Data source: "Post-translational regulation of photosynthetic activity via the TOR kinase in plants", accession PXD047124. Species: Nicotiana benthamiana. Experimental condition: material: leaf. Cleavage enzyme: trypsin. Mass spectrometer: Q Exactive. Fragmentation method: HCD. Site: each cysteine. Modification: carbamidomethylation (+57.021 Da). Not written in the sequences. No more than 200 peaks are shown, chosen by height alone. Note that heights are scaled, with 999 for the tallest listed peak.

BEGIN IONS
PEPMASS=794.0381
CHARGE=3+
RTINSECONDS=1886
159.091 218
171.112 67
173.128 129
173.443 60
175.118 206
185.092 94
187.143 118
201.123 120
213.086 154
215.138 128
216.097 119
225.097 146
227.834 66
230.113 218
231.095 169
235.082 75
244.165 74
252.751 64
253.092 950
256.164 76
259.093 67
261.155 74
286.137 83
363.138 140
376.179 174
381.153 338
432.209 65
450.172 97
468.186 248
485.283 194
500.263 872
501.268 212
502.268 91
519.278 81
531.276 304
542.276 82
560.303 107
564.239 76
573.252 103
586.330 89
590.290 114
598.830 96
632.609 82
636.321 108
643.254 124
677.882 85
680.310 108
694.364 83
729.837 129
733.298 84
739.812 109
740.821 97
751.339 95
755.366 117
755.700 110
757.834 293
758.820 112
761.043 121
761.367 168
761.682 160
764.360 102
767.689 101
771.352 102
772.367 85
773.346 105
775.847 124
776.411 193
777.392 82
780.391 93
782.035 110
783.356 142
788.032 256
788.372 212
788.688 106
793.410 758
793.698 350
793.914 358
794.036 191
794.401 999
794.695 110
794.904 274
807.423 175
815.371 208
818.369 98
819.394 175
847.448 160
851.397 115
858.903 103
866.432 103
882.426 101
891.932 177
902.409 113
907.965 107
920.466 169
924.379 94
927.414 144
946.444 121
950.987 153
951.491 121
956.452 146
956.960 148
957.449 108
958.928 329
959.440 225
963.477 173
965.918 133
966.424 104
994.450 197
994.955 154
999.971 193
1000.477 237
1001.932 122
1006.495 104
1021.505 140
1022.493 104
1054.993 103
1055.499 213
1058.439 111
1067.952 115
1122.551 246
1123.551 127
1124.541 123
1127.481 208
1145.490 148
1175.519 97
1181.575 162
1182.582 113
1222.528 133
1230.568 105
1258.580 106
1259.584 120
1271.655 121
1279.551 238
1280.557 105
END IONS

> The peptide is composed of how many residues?
It has 22 residues.

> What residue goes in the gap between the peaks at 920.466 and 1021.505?
The step is 101.039; threonine (T) has residue mass 101.048 and matches it.

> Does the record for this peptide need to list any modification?
Nope.

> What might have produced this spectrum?
LGRPEDDGSMSITTTMQAINDK (confidence 0.90)

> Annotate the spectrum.
376.179 -> y3; 560.303 -> y5; 819.394 -> y7; 920.466 -> y8; 1021.505 -> y9; 1122.551 -> y10; 171.112 -> b2; 783.356 -> b7; 927.414 -> b9; 1058.439 -> b10; 1145.490 -> b11; 573.252 -> b11++; 1258.580 -> b12; 680.310 -> b13++; 946.444 -> b18++; 1127.481 -> b11-H2O; 564.239 -> b11-H2O++; 772.367 -> b15-H2O++; 902.409 -> b17-NH3++; 994.450 -> b19-NH3++; 755.366 -> a7; 788.032 -> prec-H2O+++; 794.036 -> prec+++; 788.372 -> prec-H2O+++ M+1; 994.955 -> b19-NH3++ M+1; 1123.551 -> y10 M+1; 1259.584 -> b12 M+1

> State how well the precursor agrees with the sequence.
That is an error of -5.1 ppm, since the calculated m/z is 794.0422.